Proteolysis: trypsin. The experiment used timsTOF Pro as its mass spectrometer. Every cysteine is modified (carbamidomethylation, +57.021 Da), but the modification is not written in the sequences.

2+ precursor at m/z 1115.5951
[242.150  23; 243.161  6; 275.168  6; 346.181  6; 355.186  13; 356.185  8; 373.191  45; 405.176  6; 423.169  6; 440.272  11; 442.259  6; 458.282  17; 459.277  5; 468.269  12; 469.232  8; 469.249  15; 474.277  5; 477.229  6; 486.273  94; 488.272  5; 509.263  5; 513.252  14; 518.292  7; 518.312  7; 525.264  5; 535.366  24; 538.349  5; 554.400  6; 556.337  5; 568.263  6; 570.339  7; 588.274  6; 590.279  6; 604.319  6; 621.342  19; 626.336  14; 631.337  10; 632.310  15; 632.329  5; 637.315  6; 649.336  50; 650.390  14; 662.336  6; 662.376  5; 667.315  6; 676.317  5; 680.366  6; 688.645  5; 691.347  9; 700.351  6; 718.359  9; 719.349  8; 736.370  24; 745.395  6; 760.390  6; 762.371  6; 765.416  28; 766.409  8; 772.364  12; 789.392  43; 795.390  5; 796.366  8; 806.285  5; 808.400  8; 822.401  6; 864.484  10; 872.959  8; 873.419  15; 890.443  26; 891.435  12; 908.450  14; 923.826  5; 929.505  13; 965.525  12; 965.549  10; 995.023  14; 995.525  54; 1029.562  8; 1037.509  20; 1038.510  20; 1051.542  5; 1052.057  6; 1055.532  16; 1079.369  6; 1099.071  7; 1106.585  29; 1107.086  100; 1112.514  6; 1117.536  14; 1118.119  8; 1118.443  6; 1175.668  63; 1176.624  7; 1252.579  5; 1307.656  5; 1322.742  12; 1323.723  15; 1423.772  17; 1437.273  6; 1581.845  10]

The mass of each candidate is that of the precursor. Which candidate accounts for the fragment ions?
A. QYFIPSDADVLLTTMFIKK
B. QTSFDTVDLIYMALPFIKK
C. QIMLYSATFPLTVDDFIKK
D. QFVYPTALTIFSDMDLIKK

The answer is C. Matched b and y ions per candidate: 4 for A, 1 for B, 19 for C and 2 for D.

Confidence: 0.99
Labelled peaks: 242.150 [b2], 355.186 [b3-H2O], 373.191 [b3], 458.282 [a4], 468.269 [b4-H2O], 469.249 [b4-NH3], 486.273 [b4], 535.366 [y4], 621.342 [a5], 631.337 [b5-H2O], 632.310 [b5-NH3], 649.336 [b5], 650.390 [y5], 718.359 [b6-H2O], 719.349 [b6-NH3], 736.370 [b6], 765.416 [y6], 789.392 [b7-H2O], 864.484 [y7], 872.959 [y15^2], 890.443 [b8-H2O], 891.435 [b8-NH3], 908.450 [b8], 929.505 [y16^2], 965.525 [y8], 995.023 [y17^2], 1037.509 [b9-H2O], 1038.510 [b9-NH3], 1055.532 [b9], 1106.585 [precursor-H2O^2], 1107.086 [precursor-NH3^2], 1175.668 [y10], 1322.742 [y11], 1423.772 [y12], 1581.845 [y14]